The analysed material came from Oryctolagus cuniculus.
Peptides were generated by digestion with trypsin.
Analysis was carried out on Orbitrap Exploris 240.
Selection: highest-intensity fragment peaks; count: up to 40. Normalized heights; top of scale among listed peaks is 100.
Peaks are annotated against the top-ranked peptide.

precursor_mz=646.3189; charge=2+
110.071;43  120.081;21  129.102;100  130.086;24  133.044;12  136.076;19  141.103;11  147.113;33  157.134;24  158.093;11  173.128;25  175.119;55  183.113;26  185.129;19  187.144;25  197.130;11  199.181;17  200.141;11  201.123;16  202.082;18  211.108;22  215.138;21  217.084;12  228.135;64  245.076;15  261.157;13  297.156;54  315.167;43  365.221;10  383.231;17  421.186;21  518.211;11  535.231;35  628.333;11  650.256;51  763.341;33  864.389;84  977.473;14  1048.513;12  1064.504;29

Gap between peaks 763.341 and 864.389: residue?
That is a gap of 101.048, so it matches threonine (T) (residue mass 101.048).

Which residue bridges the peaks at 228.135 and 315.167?
That is a gap of 87.032, so it matches serine (S) (residue mass 87.032).

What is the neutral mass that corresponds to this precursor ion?
Multiplying (m/z − 1.00728) by 2 gives a neutral mass of 1290.623 Da.

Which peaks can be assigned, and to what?
y1 at 147.113 | y2 at 261.157 | y3 at 421.186 | y4 at 535.231 | y5 at 650.256 | y6 at 763.341 | y7 at 864.389 | y8 at 977.473 | y9 at 1064.504 | b2 at 228.135 | b3 at 315.167 | y1-18 at 129.102 | y1-17 at 130.086 | b2-17 at 211.108 | b3-18 at 297.156 | a2 at 200.141 | int. SI-28 at 173.128 | int. SI-18 at 183.113 | int. IT-28 at 187.144 | int. IT-18 at 197.130 | int. SI at 201.123 | int. NS at 202.082 | int. IT at 215.138 | Imm-C(cam) at 133.044

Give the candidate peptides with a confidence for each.
INSITIDNC(cam)NK
Match probability: 99%
Other contenders: none

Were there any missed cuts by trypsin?
No missed sites.

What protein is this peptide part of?
Cyclase associated actin cytoskeleton regulatory protein 2 (CAP2, A0A5F9CMK0), residues 476 to 486.

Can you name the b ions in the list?
b2 and b3.